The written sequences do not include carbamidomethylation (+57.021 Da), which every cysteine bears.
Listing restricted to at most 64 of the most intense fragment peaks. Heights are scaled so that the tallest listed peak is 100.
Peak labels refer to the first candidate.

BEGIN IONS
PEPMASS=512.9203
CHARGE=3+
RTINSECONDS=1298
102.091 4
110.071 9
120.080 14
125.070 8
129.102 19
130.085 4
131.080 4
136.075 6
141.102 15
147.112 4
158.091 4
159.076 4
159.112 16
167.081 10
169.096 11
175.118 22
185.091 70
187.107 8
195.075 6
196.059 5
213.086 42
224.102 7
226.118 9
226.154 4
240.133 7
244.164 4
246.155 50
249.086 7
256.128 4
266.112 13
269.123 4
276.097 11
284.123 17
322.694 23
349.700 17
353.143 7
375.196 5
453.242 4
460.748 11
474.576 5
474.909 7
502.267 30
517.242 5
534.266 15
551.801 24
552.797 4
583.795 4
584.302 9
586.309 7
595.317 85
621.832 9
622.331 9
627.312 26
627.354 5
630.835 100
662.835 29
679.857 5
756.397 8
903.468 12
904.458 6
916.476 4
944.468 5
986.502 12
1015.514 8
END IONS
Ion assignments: y(11)-CH4SO²⁺ 630.835 | y(10)-CH4SO²⁺ 595.317 | a(2) 185.091 | y(2) 246.155 | b(2) 213.086 | y(8)-CH4SO²⁺ 502.267 | y(11)²⁺ 662.835 | y(10)²⁺ 627.312 | y(9)-CH4SO²⁺ 551.801 | y(5)²⁺ 322.694 | y(1) 175.118 | b(3) 284.123 | SV-CO internal 159.112 | PA-CO internal 141.102 | y(8)²⁺ 534.266 | F immonium 120.080 | b(3)-H2O 266.112 | y(7)-NH3 903.468 | y(7)²⁺ 460.748 | PA internal 169.096 | y(6)-NH3 756.397 | SV internal 187.107 | y(12)³⁺ 13C 474.909 | b(4)-H2O 353.143 | b(2)-H2O 195.075 | y(12)³⁺ 474.576 | y(3) 375.196 | y(5)-NH3 627.354 | y(1)-NH3 158.091 | y(9)²⁺ 583.795 | a(3) 256.128 | AS internal 159.076 | AS-CO internal 131.080
Rank 1: DPASVM[Oxidation]FELREAR [high, 99%]
Theoretical neutral mass: 1535.7402 Da; Mass error: -0.8 ppm; Backbone bonds with an ion: 10 of 12; From protein: Multifunctional fusion protein (rbcS, A0T0E2); Residues: 60-72; Taxon: Phaeodactylum tricornutum; Neutral mass: 1535.739 Da; Stretches of unproven order: F7-E8, L9-R10

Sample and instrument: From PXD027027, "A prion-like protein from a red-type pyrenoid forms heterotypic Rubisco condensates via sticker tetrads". Sample organism: Phaeodactylum tricornutum CCAP 1055/1. Co-immunoprecipitation of Rubisco from the diatom Phaeodactylum tricornutum was used to identify Rubisco-interacting proteins that could scaffold the pyrenoid, leading to the linker protein PYCO1. Pull-downs with an anti-Rubisco large subunit antibody were done with or without prior in vivo crosslinking with DSP to capture transient interactions. Sample conditions: strain: CCAP 1055/1; material: cells, soluble lysate fraction; extract: anti-Rubisco co-immunoprecipitation; treatment: DSP crosslinking. Proteolysis: trypsin. Data were collected with HCD fragmentation on Q Exactive.